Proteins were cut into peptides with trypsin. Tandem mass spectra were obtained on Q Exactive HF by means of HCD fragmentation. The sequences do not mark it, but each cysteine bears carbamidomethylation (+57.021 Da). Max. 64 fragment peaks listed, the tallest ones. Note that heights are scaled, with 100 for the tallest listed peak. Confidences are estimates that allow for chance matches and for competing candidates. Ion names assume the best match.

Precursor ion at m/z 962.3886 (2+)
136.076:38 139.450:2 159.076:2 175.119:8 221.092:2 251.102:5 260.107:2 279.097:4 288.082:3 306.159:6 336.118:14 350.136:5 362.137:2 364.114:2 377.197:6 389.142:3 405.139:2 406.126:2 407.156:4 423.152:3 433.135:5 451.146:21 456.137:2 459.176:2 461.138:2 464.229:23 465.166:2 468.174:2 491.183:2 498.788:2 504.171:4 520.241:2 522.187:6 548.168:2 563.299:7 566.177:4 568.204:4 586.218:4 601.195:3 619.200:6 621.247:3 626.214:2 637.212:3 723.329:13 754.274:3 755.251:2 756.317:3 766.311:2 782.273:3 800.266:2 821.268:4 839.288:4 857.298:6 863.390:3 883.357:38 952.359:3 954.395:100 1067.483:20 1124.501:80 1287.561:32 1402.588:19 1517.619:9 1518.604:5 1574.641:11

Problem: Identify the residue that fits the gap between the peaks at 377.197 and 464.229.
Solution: The distance between the peaks is 87.032, which fits the residue mass of serine (S), 87.032.

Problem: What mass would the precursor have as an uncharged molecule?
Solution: It is 1922.763 Da, since (m/z − 1.00728) × 2 gives that value.

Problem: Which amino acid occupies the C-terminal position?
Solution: R (arginine).

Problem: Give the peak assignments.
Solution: 175.119 y1, 306.159 y2, 377.197 y3, 464.229 y4, 563.299 y5, 723.329 y6, 883.357 y7, 954.395 y8, 1067.483 y9, 1124.501 y10, 1287.561 y11, 1402.588 y12, 1517.619 y13, 1574.641 y14, 350.136 b3, 407.156 b4, 522.187 b5, 637.212 b6, 800.266 b7, 857.298 b8, 389.142 b4-H2O, 504.171 b5-H2O, 619.200 b6-H2O, 782.273 b7-H2O, 839.288 b8-H2O, 952.359 b9-H2O, 159.076 a2, 221.092 int. YG, 251.102 int. DY-CO, 260.107 int. CV, 279.097 int. DY, 288.082 int. GDD, 336.118 int. DYG, 451.146 int. DYGD, 136.076 immonium Y

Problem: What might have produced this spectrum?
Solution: ADYGDDYGIACCVSAMR [confident]